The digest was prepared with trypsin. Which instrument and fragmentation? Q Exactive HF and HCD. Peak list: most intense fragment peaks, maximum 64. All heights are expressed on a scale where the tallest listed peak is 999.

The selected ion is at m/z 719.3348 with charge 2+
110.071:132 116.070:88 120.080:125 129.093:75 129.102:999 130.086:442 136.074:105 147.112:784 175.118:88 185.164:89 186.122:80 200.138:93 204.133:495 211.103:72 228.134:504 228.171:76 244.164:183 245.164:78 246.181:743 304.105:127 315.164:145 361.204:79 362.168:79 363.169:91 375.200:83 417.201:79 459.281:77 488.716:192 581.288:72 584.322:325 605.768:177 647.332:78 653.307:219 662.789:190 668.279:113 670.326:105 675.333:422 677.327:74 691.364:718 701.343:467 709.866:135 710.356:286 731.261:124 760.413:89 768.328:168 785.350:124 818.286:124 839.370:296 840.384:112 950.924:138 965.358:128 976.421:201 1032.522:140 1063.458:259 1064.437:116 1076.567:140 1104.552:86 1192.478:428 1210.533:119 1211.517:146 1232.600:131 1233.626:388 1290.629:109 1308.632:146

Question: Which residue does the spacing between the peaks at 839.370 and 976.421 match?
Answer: The difference is 137.051, which corresponds to histidine (H), residue mass 137.059.

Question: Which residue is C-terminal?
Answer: Lysine, symbol K.

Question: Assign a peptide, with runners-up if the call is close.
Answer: INFSHADYEDVK
Confidence: 0.99

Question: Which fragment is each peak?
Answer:
m/z 110.071: imm. H
m/z 120.080: imm. F
m/z 129.102: y1-H2O
m/z 130.086: y1-NH3
m/z 136.074: imm. Y
m/z 147.112: y1
m/z 200.138: a2
m/z 211.103: b2-NH3
m/z 228.134: b2
m/z 228.171: y2-H2O
m/z 246.181: y2
m/z 361.204: y3
m/z 375.200: b3
m/z 488.716: y8 2+
m/z 581.288: b5-H2O
m/z 605.768: y10 2+
m/z 653.307: y5
m/z 662.789: y11 2+
m/z 670.326: b6
m/z 768.328: y6
m/z 785.350: b7
m/z 839.370: y7
m/z 976.421: y8
m/z 1063.458: y9
m/z 1192.478: b10
m/z 1210.533: y10

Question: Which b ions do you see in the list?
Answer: b2, b3, b6, b7 and b10.

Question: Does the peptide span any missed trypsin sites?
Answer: The peptide contains none.

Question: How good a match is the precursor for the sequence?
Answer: Calc. m/z 719.3359, error -1.5 ppm.